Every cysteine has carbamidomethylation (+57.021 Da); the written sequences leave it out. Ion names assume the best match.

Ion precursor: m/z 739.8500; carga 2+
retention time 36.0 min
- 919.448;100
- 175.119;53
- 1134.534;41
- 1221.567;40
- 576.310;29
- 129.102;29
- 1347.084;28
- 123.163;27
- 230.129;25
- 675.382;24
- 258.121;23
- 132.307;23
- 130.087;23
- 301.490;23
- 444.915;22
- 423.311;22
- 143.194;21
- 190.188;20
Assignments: 175.119 (y1), 230.129 (a2), 258.121 (b2), 576.310 (y5), 675.382 (y6), 919.448 (y8), 1134.534 (y10), 1221.567 (y11)
Top hit: AWSSQDEVSTNVR
Estimated probability: 0.99
Mods: none; Chemical formula: C61H95N19O24; Precursor error: +3.9 ppm; Intensity explained: 58%; Bond coverage: 6 of 12; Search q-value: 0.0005; Source protein: Pleckstrin homology domain-containing family G member 3 (PLEKHG3, A1L390); Protein positions: 430-442; Species: Homo sapiens; Observed mass: 1477.685 Da

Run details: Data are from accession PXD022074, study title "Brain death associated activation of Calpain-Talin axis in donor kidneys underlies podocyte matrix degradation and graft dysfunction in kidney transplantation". The sample was obtained from Homo sapiens. Conditions of this sample: run type: fraction series; material: kidney cortex biopsy, pooled; fraction: gel slice 06. Enzyme used for proteolysis: trypsin. Instrument of acquisition: Q Exactive HF.